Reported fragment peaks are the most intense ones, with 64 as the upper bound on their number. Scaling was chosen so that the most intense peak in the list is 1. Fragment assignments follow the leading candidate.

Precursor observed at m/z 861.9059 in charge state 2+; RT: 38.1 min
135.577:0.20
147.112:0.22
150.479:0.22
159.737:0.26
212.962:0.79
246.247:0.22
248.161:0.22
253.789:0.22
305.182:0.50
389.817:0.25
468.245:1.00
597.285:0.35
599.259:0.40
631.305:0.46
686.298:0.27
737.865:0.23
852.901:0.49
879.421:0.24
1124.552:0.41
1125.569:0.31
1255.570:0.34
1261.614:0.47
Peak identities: {"147.112": "y1", "248.161": "y2", "305.182": "y3", "468.245": "y4", "597.285": "y5", "1124.552": "y10", "1261.614": "y11", "631.305": "y11 2+", "599.259": "b5", "686.298": "b6", "1255.570": "b11", "852.901": "precursor-H2O 2+"}
Likeliest peptide: (fo)-QGTFHSQQALEYGTK
Est. probability: 90%
Other possibilities: n/a
Elemental formula: C75H111N21O26; Precursor mass error: -2.1 ppm; Bonds covered: 8 of 14; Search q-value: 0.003; Protein's organism: Bos taurus; Order taken from the database: Q1-F4, Q7-L10

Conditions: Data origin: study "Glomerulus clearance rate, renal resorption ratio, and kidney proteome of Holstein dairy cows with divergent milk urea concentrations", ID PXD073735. Sample source (organism): Bos taurus. Protease for the digest: trypsin. Mass spectrometer: Q Exactive HF.